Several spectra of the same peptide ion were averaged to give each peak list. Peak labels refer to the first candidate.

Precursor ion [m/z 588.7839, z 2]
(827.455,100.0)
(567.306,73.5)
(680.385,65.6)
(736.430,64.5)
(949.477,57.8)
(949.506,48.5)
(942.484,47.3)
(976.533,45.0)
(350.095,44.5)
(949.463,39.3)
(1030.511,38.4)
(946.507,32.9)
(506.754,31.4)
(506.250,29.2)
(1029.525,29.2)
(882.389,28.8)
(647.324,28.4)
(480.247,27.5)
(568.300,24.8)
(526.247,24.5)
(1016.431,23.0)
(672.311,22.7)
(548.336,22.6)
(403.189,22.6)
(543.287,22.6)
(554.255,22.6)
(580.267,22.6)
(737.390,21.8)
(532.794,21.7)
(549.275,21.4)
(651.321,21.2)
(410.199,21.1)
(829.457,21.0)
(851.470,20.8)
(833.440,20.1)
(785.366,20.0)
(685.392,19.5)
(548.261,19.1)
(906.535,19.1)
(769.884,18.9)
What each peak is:
y5: 567.306
y6 +L: 680.385
y7 +F: 827.455
y8 +D: 942.484
y9 +S: 1029.525
b3 +M(ox)SD: 350.095
y9-H2O(2+): 506.250
y9-NH3(2+): 506.754
prec-NH3(2+): 580.267
y5 M+1: 568.300
Candidate peptides:
#1 M(ox)SDFLGYSLK (almost certain, 99%)
Monoisotopic mass: 1175.5533 Da | Intensity explained: 36% | Bond coverage: 5 of 9

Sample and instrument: Species: Zea mays. Precursors were fragmented using CID.